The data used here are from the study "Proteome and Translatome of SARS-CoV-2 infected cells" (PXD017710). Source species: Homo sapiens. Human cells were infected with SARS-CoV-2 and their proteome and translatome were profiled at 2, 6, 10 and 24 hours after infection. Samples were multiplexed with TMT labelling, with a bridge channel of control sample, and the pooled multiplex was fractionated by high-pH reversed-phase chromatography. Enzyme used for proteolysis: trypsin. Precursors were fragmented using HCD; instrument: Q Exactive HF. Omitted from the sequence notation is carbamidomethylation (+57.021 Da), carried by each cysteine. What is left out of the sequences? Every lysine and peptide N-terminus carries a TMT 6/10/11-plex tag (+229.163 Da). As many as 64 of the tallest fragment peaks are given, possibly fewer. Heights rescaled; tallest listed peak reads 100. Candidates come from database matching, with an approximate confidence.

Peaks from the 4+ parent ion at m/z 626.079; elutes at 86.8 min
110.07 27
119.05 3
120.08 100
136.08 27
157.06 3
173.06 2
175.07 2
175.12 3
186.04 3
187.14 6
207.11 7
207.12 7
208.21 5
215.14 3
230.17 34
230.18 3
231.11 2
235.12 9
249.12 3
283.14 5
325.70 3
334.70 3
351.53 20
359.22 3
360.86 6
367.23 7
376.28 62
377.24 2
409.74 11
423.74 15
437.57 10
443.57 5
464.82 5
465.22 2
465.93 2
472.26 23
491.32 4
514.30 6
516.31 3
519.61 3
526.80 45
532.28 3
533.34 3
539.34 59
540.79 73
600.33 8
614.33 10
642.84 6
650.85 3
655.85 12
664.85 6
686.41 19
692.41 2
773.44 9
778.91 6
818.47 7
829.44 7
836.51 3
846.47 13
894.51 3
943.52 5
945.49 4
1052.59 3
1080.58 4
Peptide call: FRPSEPHFTLDGN[Deamidated]SFYK 95%
Modifications: deamidation on N13 | Chemical formula: C111[13C]8H171N25[15N]2O32 | From protein: Dipeptidyl peptidase 4 (DPP4, P27487) | Measured neutral mass: 2500.287 Da | Residues the ladder does not order: P3-S4, L10-D11, G12-N13
Fragment assignments: 376.28 -> y1 | 539.34 -> y2 | 686.41 -> y3 | 773.44 -> y4 | 945.49 -> y6 | 377.24 -> b1 | 533.34 -> b2 | 359.22 -> b4++ | 846.47 -> b5 | 423.74 -> b5++ | 943.52 -> b6 | 472.26 -> b6++ | 1080.58 -> b7 | 540.79 -> b7++ | 360.86 -> b7+++ | 614.33 -> b8++ | 664.85 -> b9++ | 443.57 -> b9+++ | 778.91 -> b11++ | 519.61 -> b11+++ | 516.31 -> b2-NH3 | 829.44 -> b5-NH3 | 532.28 -> b7-NH3++ | 655.85 -> b9-H2O++ | 818.47 -> a5 | 1052.59 -> a7 | 173.06 -> internal DG | 187.14 -> internal TL-CO | 207.12 -> internal PH-CO | 215.14 -> internal TL | 231.11 -> internal FT-H2O | 235.12 -> internal PH | 249.12 -> internal FT | 110.07 -> imm(H) | 120.08 -> imm(F) | 136.08 -> imm(Y) | 230.17 -> tag ion